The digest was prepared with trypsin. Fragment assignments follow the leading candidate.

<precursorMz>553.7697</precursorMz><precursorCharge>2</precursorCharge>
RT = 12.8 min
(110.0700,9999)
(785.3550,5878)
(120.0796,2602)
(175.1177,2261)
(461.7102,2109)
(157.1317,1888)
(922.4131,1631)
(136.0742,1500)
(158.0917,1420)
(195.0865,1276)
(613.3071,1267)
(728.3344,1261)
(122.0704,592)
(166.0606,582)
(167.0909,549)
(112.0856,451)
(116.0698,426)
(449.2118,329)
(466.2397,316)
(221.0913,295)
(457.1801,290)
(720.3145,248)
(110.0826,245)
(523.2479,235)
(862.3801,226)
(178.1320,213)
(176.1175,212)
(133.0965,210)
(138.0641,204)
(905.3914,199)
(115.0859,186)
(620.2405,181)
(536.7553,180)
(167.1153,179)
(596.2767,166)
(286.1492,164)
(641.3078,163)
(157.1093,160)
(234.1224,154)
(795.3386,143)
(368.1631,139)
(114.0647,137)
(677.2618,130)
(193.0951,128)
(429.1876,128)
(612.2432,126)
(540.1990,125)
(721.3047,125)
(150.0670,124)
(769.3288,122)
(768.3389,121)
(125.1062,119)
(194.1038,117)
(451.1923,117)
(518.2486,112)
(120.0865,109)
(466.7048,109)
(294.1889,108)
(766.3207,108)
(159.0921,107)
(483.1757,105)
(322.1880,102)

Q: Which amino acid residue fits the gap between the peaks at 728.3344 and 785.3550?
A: The gap is 57.0206, which matches glycine (G), residue mass 57.0215.

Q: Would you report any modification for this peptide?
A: None.

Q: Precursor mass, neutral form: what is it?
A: A neutral mass of 1105.525 Da follows from (m/z − 1.00728) × 2.

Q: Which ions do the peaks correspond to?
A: 175.1177 (y(1)); 466.2397 (y(4)); 613.3071 (y(5)); 728.3344 (y(6)); 785.3550 (y(7)); 922.4131 (y(8)); 461.7102 (y(8)^2); 518.2486 (y(9)^2); 322.1880 (b(3)); 641.3078 (b(6)); 157.1093 (y(1)-18); 158.0917 (y(1)-17); 286.1492 (y(3)-17); 449.2118 (y(4)-17); 596.2767 (y(5)-17); 905.3914 (y(8)-17); 167.1153 (b(2)-18); 157.1317 (a(2)); 294.1889 (a(3)); 167.0909 (internal HG-28); 193.0951 (internal YG-28); 195.0865 (internal HG); 221.0913 (internal YG); 457.1801 (internal HGDF); 110.0700 (immonium H); 112.0856 (immonium R-17); 120.0796 (immonium F); 136.0742 (immonium Y)

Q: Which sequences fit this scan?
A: AIHGDFYGAR (prob. 0.99)

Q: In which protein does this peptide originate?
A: eIF3 p110 (HaLaN_05563, A0A699YJJ8, Haematococcus lacustris), residues 273 to 282; number of other genes with the same peptide: 1.

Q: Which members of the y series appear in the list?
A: y1, y4, y5, y6, y7, y8 and y9.